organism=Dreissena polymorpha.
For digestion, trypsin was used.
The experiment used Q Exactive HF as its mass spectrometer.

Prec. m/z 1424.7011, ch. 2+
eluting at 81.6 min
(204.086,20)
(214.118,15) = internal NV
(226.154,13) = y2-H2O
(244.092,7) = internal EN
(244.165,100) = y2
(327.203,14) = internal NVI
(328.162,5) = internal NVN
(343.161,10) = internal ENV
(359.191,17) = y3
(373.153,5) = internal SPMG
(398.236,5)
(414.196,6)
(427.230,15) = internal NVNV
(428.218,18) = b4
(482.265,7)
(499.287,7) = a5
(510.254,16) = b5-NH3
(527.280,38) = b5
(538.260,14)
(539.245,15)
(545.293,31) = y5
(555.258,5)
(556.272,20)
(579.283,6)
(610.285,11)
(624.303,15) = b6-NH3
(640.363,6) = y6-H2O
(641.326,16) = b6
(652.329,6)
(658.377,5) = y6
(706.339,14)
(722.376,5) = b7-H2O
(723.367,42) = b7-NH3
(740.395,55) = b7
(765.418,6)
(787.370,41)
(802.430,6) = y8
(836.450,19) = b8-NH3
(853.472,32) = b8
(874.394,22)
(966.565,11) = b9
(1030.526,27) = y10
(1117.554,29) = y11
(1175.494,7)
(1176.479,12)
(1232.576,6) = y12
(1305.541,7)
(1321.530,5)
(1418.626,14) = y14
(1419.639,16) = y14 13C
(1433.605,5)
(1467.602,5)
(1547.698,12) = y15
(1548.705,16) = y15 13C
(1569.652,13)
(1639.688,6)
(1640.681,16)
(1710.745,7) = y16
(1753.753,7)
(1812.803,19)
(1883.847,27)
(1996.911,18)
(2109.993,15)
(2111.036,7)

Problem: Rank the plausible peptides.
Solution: AIENVNVIIATYEGEDSPMGSISVDPK [0.99]

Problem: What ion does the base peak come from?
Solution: Peak at m/z 244.165, assigned y2: the last 2 residues (PK), charge 1+.

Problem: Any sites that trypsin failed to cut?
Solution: Zero.